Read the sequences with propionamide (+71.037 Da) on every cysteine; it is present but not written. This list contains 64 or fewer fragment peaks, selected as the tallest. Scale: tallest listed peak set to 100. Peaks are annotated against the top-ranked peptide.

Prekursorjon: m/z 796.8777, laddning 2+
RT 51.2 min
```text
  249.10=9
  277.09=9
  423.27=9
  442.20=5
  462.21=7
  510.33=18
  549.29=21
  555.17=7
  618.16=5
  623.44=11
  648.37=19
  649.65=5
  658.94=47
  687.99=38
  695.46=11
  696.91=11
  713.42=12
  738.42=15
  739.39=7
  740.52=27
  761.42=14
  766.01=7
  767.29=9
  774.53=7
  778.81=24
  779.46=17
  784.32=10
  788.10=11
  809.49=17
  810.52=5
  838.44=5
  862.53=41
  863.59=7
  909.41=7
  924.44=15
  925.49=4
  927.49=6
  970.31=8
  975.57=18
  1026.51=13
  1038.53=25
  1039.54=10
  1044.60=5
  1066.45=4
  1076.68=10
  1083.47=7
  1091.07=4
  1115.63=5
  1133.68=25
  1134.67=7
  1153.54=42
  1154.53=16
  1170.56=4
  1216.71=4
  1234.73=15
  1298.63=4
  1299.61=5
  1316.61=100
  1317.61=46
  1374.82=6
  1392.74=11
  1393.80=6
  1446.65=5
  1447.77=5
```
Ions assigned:
ion	m/z
y3 +YLK	423.27
y4 +S	510.33
y5 +L	623.44
y6 +D	738.42
y7 +A	809.49
y8 +D	924.44
y9 +N	1038.53
y10 +D	1153.54
y11 +Y	1316.61
y11^2+	658.94
y12^2+ +Y	740.52
b2 +IY	277.09
b4 +YD	555.17
b6 +ND	784.32
b8 +AD	970.31
b9 +L	1083.47
b10 +S	1170.56
b12 +YL	1446.65
y11-18	1298.63
y11-17	1299.61
b6-17	767.29
b7-17	838.44
b9-17	1066.45
a2	249.10
precursor-18^2+	788.10
y6 13C	739.39
y7 13C	810.52
y8 13C	925.49
y9 13C	1039.54
y10 13C	1154.53
y11 13C	1317.61
b12 13C	1447.77
Sequences that fit:
1) IYYDNDADLSYLK (99%)
Calculated mass: 1591.7406 Da | Intensity explained: 57% | Stretches of unproven order: Y11-L12

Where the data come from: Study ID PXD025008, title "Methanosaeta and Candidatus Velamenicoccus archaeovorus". Recorded for this sample: run type: fraction series; organism: Methanosaeta and Candidatus Velamenicoccus archaeovorus (enrichment culture); material: cells; medium: methanogenic medium with limonene as carbon source; extract: 10 000 S pellet (10kS cells); fraction: gel slice 02. Cleavage enzyme: trypsin. How were the spectra acquired? On LTQ Orbitrap Velos, using CID. Fragment masses are of low resolution, good to about 0.5 m/z.